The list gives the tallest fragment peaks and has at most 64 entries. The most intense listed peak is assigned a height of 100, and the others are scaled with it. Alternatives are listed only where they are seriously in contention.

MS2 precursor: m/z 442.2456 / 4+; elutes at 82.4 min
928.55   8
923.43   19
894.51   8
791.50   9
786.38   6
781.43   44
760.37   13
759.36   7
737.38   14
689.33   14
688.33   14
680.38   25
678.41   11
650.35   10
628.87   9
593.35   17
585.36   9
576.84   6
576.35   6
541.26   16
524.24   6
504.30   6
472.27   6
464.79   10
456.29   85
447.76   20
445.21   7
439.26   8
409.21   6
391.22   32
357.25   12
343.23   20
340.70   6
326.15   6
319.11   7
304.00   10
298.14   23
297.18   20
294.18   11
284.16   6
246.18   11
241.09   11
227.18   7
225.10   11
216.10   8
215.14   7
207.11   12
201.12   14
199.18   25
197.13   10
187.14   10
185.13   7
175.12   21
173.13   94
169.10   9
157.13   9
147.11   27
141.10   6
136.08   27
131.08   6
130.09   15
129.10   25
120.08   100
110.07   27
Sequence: DKPAEFALITSHPALR [very high, 99%]
Modified residues: none
Molecular formula: C80H128N22O23
Calculated monoisotopic mass: 1764.9523 Da
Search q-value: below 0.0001
Protein: Biotin sulfoxide reductase (bisC, A0AAI8MPH3)
Organism: Helicobacter cinaedi
Measured neutral mass: 1764.953 Da
Identified fragments: imm F (120.08); y4 (456.29); y7 (781.43); y7++ (391.22); imm H (110.07); y6 (680.38); internal LI-CO (199.18); internal PAE (298.14); y1 (175.12); y8++ (447.76); y5++ (297.18); y5 (593.35); b5 (541.26); b6 (688.33); internal SH (225.10); internal IT-H2O (197.13); internal IT-CO (187.14); internal AL-CO (157.13); internal PA (169.10); y4-NH3 (439.26); y8 (894.51); internal PAEF (445.21); internal AL (185.13); internal LI (227.18); internal IT (215.14); b7 (759.36); b5-NH3 (524.24); y6++ (340.70); internal TSH (326.15); y9++ (504.30); internal PA-CO (141.10)

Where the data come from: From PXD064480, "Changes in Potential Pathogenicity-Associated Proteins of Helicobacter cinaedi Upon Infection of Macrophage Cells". This one is from Helicobacter cinaedi CCUG 18818 = ATCC BAA-847. The sample: strain: ATCC BAA-847. The digest was prepared with trypsin. Acquired on Q Exactive HF.